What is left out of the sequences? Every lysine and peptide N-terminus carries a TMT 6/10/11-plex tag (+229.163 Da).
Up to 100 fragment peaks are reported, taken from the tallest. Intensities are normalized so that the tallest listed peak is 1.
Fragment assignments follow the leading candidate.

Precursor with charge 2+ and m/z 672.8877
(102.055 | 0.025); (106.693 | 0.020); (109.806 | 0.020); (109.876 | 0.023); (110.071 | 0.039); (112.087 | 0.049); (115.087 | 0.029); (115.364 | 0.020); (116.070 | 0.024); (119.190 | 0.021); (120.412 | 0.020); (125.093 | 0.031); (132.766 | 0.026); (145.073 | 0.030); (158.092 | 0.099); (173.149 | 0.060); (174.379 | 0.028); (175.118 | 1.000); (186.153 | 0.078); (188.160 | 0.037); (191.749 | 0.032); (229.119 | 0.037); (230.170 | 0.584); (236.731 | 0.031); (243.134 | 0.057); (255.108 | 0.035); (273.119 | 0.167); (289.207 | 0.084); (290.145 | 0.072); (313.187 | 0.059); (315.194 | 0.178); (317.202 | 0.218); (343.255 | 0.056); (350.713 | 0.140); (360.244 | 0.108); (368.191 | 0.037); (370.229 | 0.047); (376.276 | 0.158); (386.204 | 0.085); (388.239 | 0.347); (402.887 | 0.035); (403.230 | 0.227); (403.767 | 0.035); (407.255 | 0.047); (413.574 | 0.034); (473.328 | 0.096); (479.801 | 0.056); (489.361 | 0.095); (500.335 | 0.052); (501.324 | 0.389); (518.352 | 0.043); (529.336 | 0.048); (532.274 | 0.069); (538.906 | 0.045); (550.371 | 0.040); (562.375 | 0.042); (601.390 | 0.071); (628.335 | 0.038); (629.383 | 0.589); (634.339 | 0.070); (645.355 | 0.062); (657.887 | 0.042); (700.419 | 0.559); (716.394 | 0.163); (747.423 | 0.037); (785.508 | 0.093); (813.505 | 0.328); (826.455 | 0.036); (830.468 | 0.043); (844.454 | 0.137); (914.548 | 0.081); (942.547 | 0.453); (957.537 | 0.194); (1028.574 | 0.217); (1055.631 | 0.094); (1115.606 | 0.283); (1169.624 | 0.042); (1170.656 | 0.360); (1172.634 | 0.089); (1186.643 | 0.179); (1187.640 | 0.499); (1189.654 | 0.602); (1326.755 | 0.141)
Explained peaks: 175.118 y(1), 290.145 y(2), 403.230 y(3), 532.274 y(4), 645.355 y(5), 716.394 y(6), 844.454 y(7), 957.537 y(8), 1028.574 y(9), 317.202 b(1), 388.239 b(2), 501.324 b(3), 629.383 b(4), 700.419 b(5), 813.505 b(6), 942.547 b(7), 1055.631 b(8), 1170.656 b(9), 158.092 y(1)-NH3, 273.119 y(2)-NH3, 386.204 y(3)-NH3, 628.335 y(5)-NH3, 370.229 b(2)-H2O, 289.207 a(1), 360.244 a(2), 473.328 a(3), 601.390 a(4), 785.508 a(6), 914.548 a(7), 229.119 internal LD, 243.134 internal LE, 313.187 internal ALQ, 102.055 Imm-E, 112.087 Imm-R-NH3, 230.170 cleaved tag
Likeliest peptide: SALQALELDR, probability 99%
Molecular formula: C55[13C]4H102N15[15N]O19
Monoisotopic mass: 1343.7612 Da
Mass error: -0.2 ppm
Cleavages seen: 9 of 9

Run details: Sample origin: Canis lupus familiaris. Sample details: strain: MDCK-II. The proteins had been digested by trypsin. Spectra were acquired on Orbitrap Fusion Lumos.